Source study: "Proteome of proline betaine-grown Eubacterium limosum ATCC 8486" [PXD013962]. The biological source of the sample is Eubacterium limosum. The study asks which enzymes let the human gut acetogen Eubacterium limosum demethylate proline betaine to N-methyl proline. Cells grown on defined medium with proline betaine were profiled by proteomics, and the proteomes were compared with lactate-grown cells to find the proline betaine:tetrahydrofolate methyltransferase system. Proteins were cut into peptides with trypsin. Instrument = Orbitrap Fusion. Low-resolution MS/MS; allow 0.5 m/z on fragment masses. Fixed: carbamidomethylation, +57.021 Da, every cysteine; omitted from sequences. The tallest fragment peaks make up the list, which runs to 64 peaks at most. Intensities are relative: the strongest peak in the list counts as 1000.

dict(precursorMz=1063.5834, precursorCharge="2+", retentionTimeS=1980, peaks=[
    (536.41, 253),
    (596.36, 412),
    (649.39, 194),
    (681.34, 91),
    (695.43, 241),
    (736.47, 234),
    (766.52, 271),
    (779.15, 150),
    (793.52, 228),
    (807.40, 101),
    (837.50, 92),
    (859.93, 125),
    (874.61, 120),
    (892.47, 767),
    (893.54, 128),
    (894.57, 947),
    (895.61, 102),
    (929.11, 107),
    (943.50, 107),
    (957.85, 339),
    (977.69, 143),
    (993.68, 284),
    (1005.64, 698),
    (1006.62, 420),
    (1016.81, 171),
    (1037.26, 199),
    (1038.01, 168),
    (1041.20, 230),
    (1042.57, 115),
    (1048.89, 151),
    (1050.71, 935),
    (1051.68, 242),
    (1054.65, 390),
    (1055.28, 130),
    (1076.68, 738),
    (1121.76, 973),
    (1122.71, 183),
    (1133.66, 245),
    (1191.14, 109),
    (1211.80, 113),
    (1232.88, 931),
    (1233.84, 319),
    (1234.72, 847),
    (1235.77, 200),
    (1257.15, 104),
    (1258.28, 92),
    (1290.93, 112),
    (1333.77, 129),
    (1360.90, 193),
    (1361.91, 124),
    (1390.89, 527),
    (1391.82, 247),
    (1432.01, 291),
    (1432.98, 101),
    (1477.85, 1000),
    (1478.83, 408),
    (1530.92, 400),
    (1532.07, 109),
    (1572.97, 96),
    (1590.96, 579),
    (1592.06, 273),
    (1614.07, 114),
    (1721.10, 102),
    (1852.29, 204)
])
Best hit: VLGHEISGVIAGVGAAVTGYQK
Estimated probability: 0.99
Chemical formula: C95H156N26O29
Calculated monoisotopic mass: 2125.1532 Da
Mass error: -0.4 ppm
Intensity explained: 87%
Cleavages seen: 15 of 21
Observed mass: 2125.152 Da
Residues whose order the peaks leave open: V1-L2, H4-E5, T18-K22
Labelled peaks:
  536.41 b5
  596.36 y5
  649.39 b6
  695.43 y6
  736.47 b7
  766.52 y7
  793.52 b8
  837.50 y8
  874.61 b9-H2O
  892.47 b9
  893.54 b9 13C
  894.57 y9
  895.61 y9 13C
  929.11 y19^2
  957.85 y20^2
  977.69 a10
  993.68 y10
  1005.64 b10
  1006.62 b10 13C
  1050.71 y11
  1051.68 y11 13C
  1054.65 prec-H2O^2
  1076.68 b11
  1121.76 y12
  1122.71 y12 13C
  1133.66 b12
  1232.88 b13
  1233.84 b13 13C
  1234.72 y13
  1235.77 y13 13C
  1333.77 y14
  1360.90 b15
  1361.91 b15 13C
  1390.89 y15
  1391.82 y15 13C
  1432.01 b16
  1432.98 b16 13C
  1477.85 y16
  1478.83 y16 13C
  1530.92 b17
  1532.07 b17 13C
  1572.97 y17-H2O
  1590.96 y17
  1592.06 y17 13C
  1614.07 b18-H2O